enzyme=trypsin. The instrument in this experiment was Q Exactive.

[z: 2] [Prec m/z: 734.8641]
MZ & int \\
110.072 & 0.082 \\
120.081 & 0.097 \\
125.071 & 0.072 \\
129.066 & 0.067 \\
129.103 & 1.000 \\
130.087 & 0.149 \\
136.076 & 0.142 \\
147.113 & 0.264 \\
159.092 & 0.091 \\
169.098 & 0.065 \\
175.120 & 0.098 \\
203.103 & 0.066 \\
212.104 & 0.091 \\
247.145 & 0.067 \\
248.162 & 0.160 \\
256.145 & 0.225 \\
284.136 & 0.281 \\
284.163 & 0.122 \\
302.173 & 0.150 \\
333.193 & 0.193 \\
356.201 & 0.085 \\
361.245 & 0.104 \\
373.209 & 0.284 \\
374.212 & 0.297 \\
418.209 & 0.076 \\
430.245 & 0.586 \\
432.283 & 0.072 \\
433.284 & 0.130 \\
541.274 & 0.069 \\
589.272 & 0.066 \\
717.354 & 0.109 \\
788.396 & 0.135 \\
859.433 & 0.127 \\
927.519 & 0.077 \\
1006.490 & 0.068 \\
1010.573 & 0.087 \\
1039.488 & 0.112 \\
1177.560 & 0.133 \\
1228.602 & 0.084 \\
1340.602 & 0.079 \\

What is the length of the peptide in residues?
13 residues long.

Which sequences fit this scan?
KYGNFAAGTEPWK
Conf.: confident, 99%

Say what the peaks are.
  147.113 y1 +K
  333.193 y2 +W
  430.245 y3 +P
  717.354 y6 +GTE
  788.396 y7 +A
  859.433 y8 +A
  1006.490 y9 +F
  1177.560 y11 +GN
  1039.488 b10
  129.103 y1-H2O
  130.087 y1-NH3
  541.274 y4-H2O
  120.081 immonium F
  136.076 immonium Y
  159.092 immonium W

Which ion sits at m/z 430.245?
Ion y3 is the peak at m/z 430.245: the last 3 residues (PWK), charge 1+.